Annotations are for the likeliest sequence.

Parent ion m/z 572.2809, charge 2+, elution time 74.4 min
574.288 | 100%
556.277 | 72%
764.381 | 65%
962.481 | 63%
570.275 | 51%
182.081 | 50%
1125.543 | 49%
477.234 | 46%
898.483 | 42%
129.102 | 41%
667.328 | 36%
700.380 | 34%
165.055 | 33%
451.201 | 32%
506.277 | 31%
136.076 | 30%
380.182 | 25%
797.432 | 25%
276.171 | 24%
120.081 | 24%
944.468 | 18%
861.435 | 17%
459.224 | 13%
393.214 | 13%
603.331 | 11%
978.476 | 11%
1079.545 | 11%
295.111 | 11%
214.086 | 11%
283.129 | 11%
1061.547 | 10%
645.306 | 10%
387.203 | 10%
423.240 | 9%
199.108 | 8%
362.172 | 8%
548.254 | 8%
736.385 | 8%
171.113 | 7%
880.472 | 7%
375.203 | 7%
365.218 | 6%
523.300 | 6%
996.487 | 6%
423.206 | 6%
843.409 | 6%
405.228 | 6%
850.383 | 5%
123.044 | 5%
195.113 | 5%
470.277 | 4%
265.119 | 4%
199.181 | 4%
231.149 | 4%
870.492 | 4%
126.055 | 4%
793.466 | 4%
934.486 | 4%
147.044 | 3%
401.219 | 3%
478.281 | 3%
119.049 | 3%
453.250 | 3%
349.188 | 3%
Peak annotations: y5 = 574.288, y5-H2O = 556.277, b6 = 764.381, b8 = 962.481, b4 = 570.275, y1 = 182.081, y4 = 477.234, b8-CH4SO = 898.483, b5 = 667.328, b6-CH4SO = 700.380, b4-CH4SO = 506.277, immonium Y = 136.076, y3 = 380.182, b7-CH4SO = 797.432, b2 = 276.171, immonium F = 120.081, b8-H2O = 944.468, b7 = 861.435, y4-H2O = 459.224, internal PPPT = 393.214, b5-CH4SO = 603.331, y8-H2O = 978.476, internal FM[Oxidation] = 295.111, y2 = 283.129, b3 = 423.240, internal PT = 199.108, y3-H2O = 362.172, a6 = 736.385, internal PT-CO = 171.113, y8 = 996.487, internal KFM[Oxidation] = 423.206, b3-H2O = 405.228, y7-H2O = 850.383, internal PP = 195.113, y2-H2O = 265.119, a8 = 934.486
Peptide matches:
1. FKFM[Oxidation]PPPTY [confident]
Elemental formula: C57H78N10O13S
Bonds covered: 8 of 8
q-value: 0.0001
Species: Homo sapiens

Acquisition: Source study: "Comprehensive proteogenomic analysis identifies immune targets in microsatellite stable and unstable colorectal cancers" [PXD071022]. The sample derives from Homo sapiens. Frozen tumour tissue was homogenised and lysed in CHAPS. MHC I complexes were immunoprecipitated with W6/32, eluted with acid and peptides desalted on C18 stage tips. Runs used a nanoLC Aurora 25 cm C18 column with a 106 min gradient on an Orbitrap Ascend in DDA mode. Sample details: material: primary tumor tissue (colon); clinical group: colorectal adenocarcinoma; extract: HLA class I peptides (W6/32 immunoprecipitation). The peptides under study were measured in the absence of a protease digestion step. For these measurements the instrument was Orbitrap Ascend.